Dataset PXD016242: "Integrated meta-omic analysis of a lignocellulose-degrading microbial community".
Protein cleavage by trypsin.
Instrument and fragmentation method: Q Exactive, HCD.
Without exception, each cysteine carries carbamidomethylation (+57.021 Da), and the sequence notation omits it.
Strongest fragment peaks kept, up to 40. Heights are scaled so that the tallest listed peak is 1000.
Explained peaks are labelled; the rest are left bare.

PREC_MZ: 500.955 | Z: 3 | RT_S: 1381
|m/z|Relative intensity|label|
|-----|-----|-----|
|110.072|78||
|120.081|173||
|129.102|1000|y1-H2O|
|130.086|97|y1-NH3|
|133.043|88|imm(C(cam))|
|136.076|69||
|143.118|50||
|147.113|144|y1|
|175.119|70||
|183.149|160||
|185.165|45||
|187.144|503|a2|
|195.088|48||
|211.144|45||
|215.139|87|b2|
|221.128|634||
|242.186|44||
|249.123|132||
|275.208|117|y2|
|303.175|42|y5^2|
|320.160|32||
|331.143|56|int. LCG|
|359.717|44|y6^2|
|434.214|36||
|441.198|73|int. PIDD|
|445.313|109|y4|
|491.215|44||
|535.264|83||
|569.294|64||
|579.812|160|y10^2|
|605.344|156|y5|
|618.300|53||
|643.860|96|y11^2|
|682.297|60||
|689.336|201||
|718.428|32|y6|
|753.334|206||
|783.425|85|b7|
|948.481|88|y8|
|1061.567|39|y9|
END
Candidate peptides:
#1 TLKPIDDLCGIKK | secure, 99%
Molecular formula: C66H117N17O20S; Monoisotopic mass: 1499.8382 Da; Intensity explained: 56%; Bond coverage: 9 of 12; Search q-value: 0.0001; Protein match: Glyceraldehyde-3-phosphate dehydrogenase (gap, O27090); Observed mass: 1499.843 Da; Stretches of unproven order: T1-L2, G10-I11